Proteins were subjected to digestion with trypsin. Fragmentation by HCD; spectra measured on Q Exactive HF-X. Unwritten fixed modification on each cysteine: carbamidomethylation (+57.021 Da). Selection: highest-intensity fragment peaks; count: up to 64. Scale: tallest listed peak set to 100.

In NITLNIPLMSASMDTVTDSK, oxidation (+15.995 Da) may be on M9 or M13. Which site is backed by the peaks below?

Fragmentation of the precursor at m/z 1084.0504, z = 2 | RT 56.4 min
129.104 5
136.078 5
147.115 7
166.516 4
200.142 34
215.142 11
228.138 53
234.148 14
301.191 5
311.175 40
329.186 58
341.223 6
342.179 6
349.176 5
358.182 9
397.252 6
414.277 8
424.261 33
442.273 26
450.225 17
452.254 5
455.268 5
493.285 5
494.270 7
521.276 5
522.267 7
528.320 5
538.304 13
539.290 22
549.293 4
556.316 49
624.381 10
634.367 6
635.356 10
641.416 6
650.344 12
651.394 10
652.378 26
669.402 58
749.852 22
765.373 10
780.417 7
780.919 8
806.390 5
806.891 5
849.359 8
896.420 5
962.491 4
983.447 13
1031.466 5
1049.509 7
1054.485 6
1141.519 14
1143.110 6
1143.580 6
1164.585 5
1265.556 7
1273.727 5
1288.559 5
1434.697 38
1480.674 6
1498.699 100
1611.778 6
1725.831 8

Placement on M9 fits y9 at 983.447, y10 at 1054.485 and y11 at 1141.519; placement on M13 does not. With the modification at M9, the peptide reads NITLNIPLM(+15.99)SASMDTVTDSK.

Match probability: 99%
Explained peaks: 129.104 -> y1-H2O | 147.115 -> y1 | 200.142 -> a2 | 215.142 -> internal IT | 228.138 -> b2 | 234.148 -> y2 | 301.191 -> a3 | 311.175 -> b3-H2O | 329.186 -> b3 | 341.223 -> internal LNI | 349.176 -> y3 | 358.182 -> internal PLM(+15.99) | 414.277 -> a4 | 424.261 -> b4-H2O | 442.273 -> b4 | 450.225 -> y4 | 528.320 -> a5 | 538.304 -> b5-H2O | 539.290 -> b5-NH3 | 549.293 -> y5 | 556.316 -> b5 | 650.344 -> y6 | 651.394 -> b6-H2O | 652.378 -> b6-NH3 | 669.402 -> b6 | 749.852 -> y14++ | 765.373 -> y7 | 806.390 -> y15++ | 806.891 -> y15++ iso1 | 896.420 -> y8 | 983.447 -> y9 | 1054.485 -> y10 | 1141.519 -> y11 | 1288.559 -> y12 | 1434.697 -> y14-CH4SO | 1480.674 -> y14-H2O | 1498.699 -> y14 | 1611.778 -> y15 | 1725.831 -> y16